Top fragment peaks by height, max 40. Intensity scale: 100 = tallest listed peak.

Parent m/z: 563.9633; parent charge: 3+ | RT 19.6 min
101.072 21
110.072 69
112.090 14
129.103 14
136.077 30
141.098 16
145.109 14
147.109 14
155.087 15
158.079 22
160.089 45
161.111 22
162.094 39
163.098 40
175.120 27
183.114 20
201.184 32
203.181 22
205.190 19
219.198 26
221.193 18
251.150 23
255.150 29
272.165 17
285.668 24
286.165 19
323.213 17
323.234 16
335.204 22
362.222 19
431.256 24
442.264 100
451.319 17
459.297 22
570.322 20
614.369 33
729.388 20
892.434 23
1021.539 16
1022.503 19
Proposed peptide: [+304.2054]-HQVEYDQLTPR
Confidence: very strong, 99%
Mods: an iTRAQ 8-plex tag on the N-terminus | Molecular formula: C67[13C]7H116N21[15N]O23 | Calculated mass: 1688.8789 Da | Share of listed intensity explained: 39% | Bond coverage: 6 of 10 | From protein: PDZ domain-containing protein (USH1C, A0ABI7XVH8) | Position in protein: 70-80
Ions assigned: 101.072: imm. Q, 110.072: imm. H, 136.077: imm. Y, 175.120: y1, 255.150: y2-NH3, 285.668: b2++, 335.204: b3++, 442.264: b1, 570.322: b2, 614.369: y5, 729.388: y6

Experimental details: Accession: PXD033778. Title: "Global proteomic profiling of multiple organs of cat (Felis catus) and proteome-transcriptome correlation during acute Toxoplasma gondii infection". Sample organism: Felis catus. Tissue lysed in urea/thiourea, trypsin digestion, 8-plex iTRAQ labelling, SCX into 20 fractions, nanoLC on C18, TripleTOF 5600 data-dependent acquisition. Sample conditions: time: 7 days post-infection. Digestion: trypsin. Instrument = TripleTOF 5600.